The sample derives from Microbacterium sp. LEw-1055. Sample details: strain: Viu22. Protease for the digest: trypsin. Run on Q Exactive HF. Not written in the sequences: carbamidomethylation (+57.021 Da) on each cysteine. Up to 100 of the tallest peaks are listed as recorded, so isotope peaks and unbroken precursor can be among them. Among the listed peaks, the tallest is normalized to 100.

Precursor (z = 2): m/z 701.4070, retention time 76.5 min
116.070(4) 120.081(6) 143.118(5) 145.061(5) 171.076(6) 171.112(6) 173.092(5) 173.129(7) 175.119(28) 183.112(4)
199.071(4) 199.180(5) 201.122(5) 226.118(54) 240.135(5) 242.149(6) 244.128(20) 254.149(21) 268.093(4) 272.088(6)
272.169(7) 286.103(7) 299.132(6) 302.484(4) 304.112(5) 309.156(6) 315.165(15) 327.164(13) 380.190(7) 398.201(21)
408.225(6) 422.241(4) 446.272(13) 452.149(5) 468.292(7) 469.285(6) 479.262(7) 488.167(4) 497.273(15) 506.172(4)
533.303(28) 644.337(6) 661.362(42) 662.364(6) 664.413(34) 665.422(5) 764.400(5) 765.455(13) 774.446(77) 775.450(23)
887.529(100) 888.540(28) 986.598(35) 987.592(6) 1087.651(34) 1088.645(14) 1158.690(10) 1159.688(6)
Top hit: GSVATVLIQSGTLR
Match probability: 0.99
Mods: none; Molecular formula: C60H108N18O20; Calculated mass: 1400.7987 Da; Precursor mass error: +0.5 ppm; Share of listed intensity explained: 74%; Bonds covered: 10 of 13; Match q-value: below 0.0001; Precursor neutral mass: 1400.799 Da
What each peak is:
  143.118 int VA-CO
  145.061 b2
  171.112 int VA
  173.092 int AT
  173.129 int TV-CO
  175.119 y1
  183.112 int TV-H2O
  201.122 int TV
  226.118 b3-H2O
  242.149 int IQ
  244.128 b3
  315.165 b4
  398.201 b5-H2O
  446.272 y4
  497.273 b6-H2O
  533.303 y5
  644.337 y6-NH3
  661.362 y6
  662.364 y6 iso1
  774.446 y7
  775.450 y7 iso1
  887.529 y8
  888.540 y8 iso1
  986.598 y9
  1087.651 y10
  1088.645 y10 iso1
  1158.690 y11
  1159.688 y11 iso1